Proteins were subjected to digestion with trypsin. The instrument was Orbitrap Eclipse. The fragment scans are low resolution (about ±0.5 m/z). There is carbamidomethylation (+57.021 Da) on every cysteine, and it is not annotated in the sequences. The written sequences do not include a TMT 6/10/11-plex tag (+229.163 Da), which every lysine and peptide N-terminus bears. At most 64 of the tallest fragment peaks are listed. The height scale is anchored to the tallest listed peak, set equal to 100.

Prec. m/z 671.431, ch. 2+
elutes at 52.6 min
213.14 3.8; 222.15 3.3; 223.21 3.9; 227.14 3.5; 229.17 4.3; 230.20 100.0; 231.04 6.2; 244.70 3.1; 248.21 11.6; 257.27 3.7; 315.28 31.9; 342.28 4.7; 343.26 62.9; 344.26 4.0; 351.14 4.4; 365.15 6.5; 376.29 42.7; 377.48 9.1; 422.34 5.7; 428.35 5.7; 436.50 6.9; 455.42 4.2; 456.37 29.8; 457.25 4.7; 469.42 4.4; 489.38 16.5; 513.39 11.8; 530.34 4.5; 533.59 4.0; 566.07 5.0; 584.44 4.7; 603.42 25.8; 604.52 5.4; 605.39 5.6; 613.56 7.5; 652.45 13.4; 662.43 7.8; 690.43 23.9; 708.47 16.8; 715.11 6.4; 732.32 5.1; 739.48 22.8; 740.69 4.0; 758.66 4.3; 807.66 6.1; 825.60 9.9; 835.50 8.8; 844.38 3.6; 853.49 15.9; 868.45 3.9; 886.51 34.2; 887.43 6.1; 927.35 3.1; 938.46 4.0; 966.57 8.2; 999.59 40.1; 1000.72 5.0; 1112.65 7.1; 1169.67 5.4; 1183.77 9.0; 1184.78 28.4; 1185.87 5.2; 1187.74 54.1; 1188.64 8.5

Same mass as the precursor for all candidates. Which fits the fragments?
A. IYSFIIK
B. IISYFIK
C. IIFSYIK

Candidate C. Ion types: b and y; matched: 7 for A, 8 for B and 12 for C.

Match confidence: very strong, 99%
Fragment matches: 376.29 (y1), 489.38 (y2), 652.45 (y3), 739.48 (y4), 886.51 (y5), 999.59 (y6), 343.26 (b1), 456.37 (b2), 603.42 (b3), 690.43 (b4), 853.49 (b5), 966.57 (b6), 868.45 (y5-18), 835.50 (b5-18), 315.28 (a1), 428.35 (a2), 825.60 (a5), 377.48 (y1+i), 457.25 (b2+i), 604.52 (b3+i), 887.43 (y5+i), 1000.72 (y6+i)